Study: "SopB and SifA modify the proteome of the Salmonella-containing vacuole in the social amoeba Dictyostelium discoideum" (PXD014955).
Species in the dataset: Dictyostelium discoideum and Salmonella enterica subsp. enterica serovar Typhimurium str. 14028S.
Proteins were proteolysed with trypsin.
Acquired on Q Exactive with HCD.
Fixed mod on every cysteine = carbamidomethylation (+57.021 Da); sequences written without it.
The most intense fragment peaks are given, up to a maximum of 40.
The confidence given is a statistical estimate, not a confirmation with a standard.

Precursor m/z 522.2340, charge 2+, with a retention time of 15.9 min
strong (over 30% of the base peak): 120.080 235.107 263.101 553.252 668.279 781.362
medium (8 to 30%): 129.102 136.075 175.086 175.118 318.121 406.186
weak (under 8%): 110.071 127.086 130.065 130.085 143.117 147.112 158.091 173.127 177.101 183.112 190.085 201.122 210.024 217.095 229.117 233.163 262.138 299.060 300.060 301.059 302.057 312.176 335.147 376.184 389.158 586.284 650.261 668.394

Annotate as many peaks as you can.
ion	m/z
y1	175.118
y2	335.147
y3	406.186
y4	553.252
y5	668.279
y6	781.362
b2	263.101
b3	376.184
y1-NH3	158.091
y2-NH3	318.121
y3-NH3	389.158
a2	235.107
int(ID-CO)	201.122
int(ID)	229.117
imm(F)	120.080

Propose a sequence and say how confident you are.
DFIDFACR
Est. probability: 0.99
Other contenders: none close

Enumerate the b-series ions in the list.
b2 and b3.